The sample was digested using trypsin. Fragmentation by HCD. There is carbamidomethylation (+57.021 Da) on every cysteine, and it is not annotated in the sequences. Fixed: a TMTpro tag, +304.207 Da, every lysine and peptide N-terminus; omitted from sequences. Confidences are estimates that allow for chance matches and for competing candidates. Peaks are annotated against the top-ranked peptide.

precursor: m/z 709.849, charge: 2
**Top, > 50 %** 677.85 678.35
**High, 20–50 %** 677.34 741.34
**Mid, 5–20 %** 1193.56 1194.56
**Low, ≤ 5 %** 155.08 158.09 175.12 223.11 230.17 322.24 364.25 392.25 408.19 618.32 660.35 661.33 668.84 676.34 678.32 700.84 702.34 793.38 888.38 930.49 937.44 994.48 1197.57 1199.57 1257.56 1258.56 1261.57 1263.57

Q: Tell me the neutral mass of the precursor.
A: M = (m/z − 1.00728) × 2 = 1417.683 Da.

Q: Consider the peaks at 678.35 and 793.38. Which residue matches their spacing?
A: The spacing comes out at 115.03. That corresponds to aspartate (D), residue mass 115.03.

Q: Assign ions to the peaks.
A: 175.12 is y1 | 678.35 is y6 | 793.38 is y7 | 392.25 is b1 | 741.34 is b4 | 994.48 is b7 | 158.09 is y1-17 | 408.19 is y3-17 | 660.35 is y6-18 | 661.33 is y6-17 | 677.34 is b4-64 | 930.49 is b7-64 | 364.25 is a1 | 677.85 is prec-64^2 | 700.84 is prec-18^2 | 155.08 is internal-PG

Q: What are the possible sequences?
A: SM[Oxidation]SDPGVSYR
P(correct): 0.99
Other contenders: none

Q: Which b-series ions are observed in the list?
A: b1, b4 and b7.

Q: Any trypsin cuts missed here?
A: None were missed.